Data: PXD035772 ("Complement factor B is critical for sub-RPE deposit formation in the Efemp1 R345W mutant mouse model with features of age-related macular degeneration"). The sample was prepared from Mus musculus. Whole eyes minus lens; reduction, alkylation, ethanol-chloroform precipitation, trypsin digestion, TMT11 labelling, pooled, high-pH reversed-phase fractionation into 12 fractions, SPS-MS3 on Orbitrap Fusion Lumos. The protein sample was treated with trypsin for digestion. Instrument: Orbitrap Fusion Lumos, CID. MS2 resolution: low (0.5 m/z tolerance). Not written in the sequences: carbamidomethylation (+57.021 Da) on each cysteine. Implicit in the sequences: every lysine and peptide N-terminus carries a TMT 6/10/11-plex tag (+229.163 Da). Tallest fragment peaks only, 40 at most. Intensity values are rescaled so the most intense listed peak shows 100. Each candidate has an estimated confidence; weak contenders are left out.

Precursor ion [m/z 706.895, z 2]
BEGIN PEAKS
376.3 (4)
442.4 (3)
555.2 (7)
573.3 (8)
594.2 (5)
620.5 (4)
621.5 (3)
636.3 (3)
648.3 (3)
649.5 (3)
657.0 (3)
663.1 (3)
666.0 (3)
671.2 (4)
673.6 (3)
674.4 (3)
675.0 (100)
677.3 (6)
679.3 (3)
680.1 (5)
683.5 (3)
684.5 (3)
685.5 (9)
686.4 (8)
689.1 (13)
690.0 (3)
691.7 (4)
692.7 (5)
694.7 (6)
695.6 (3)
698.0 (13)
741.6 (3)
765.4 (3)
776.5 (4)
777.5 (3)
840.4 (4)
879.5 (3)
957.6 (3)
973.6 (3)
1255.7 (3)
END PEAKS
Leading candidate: EVDLFM[Oxidation]GK (prob. 90%)
Bonds covered: 2 of 7 | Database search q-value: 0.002 | From protein: Thromboxane-A synthase (Tbxas1, P36423) | Protein positions: 370-377 | Organism: Mus musculus | Residues the ladder does not order: E1-D3, L4-G7
Interpreted peaks:
m/z 376.3: y1
m/z 555.2: b3-H2O
m/z 573.3: b3
m/z 698.0: prec-H2O++
m/z 840.4: y5